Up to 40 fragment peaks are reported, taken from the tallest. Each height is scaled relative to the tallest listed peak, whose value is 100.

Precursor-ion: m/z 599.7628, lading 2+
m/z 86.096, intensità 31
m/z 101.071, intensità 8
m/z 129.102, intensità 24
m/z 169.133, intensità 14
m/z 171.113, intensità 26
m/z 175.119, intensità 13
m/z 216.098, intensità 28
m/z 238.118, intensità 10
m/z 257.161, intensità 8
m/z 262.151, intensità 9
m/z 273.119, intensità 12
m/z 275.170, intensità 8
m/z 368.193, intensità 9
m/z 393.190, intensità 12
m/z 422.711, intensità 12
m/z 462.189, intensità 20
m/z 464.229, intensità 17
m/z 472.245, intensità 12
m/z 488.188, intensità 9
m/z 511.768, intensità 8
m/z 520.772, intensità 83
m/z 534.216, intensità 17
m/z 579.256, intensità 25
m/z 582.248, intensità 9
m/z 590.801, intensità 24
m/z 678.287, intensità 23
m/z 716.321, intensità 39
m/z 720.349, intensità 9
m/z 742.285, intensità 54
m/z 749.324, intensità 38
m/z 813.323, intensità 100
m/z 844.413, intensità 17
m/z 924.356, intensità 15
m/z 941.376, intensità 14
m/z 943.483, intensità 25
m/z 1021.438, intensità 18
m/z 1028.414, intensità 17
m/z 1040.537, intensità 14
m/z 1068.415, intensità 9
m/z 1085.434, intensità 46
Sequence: IGSQAM(diox)DAM(ox)AR
Reliability: 0.90
PTMs: dioxidation on M6 and oxidation on M9 | Monoisotopic mass: 1197.5118 Da | Mass error: -0.6 ppm | Matched intensity: 62% | Bonds covered: 9 of 10 | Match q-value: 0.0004 | Protein: ATP synthase subunit c (atpE, A0A0H5BKT8) | Observed mass: 1197.511 Da | Stretches of unproven order: M9-A10
Peak assignments:
m/z 86.096, intensità 31 <L/I immonium>
m/z 101.071, intensità 8 <Q immonium>
m/z 129.102, intensità 24 <?>
m/z 169.133, intensità 14 <?>
m/z 171.113, intensità 26 <b2>
m/z 175.119, intensità 13 <y1>
m/z 216.098, intensità 28 <internal SQ>
m/z 238.118, intensità 10 <?>
m/z 257.161, intensità 8 <?>
m/z 262.151, intensità 9 <?>
m/z 273.119, intensità 12 <internal GSQ>
m/z 275.170, intensità 8 <?>
m/z 368.193, intensità 9 <b4-H2O>
m/z 393.190, intensità 12 <y3>
m/z 422.711, intensità 12 <?>
m/z 462.189, intensità 20 <y8-H2O 2+>
m/z 464.229, intensità 17 <y4>
m/z 472.245, intensità 12 <?>
m/z 488.188, intensità 9 <?>
m/z 511.768, intensità 8 <?>
m/z 520.772, intensità 83 <?>
m/z 534.216, intensità 17 <y10-H2O 2+>
m/z 579.256, intensità 25 <y5>
m/z 582.248, intensità 9 <?>
m/z 590.801, intensità 24 <?>
m/z 678.287, intensità 23 <y6-CH4SO>
m/z 716.321, intensità 39 <?>
m/z 720.349, intensità 9 <?>
m/z 742.285, intensità 54 <y6>
m/z 749.324, intensità 38 <y7-CH4SO>
m/z 813.323, intensità 100 <y7>
m/z 844.413, intensità 17 <?>
m/z 924.356, intensità 15 <y8-NH3>
m/z 941.376, intensità 14 <y8>
m/z 943.483, intensità 25 <?>
m/z 1021.438, intensità 18 <y10-CH4SO>
m/z 1028.414, intensità 17 <y9>
m/z 1040.537, intensità 14 <?>
m/z 1068.415, intensità 9 <y10-NH3>
m/z 1085.434, intensità 46 <y10>

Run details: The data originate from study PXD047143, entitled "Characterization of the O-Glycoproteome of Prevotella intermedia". The biological material was derived from Prevotella intermedia ATCC 25611 = DSM 20706. Conditions of this sample: strain: ATCC 25611. Protein digestion was performed with trypsin. The spectra were recorded on Orbitrap Fusion Lumos.